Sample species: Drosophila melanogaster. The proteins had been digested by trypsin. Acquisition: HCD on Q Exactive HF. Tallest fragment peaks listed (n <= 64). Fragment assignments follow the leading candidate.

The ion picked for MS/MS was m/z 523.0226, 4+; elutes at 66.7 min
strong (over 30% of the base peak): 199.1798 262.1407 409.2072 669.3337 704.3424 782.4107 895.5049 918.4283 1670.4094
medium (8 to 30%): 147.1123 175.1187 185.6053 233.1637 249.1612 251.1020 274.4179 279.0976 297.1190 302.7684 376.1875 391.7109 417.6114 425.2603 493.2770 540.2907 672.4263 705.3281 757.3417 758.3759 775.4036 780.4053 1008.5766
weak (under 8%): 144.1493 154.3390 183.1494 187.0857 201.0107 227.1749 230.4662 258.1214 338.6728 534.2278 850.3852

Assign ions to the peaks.
175.12 (y1); 391.71 (y6++); 425.26 (y3); 534.23 (b4); 540.29 (y4); 669.33 (y5); 704.34 (b6); 775.40 (b13++); 782.41 (y6); 895.50 (y7); 918.43 (b8); 1008.58 (y8)

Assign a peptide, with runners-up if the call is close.
FDRDLGVDYILLEDLHR
Probability correct: 99%

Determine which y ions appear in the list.
y1, y3, y4, y5, y6, y7 and y8.

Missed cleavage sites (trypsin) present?
1 skipped, after R3.

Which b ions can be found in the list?
b4, b6, b8 and b13.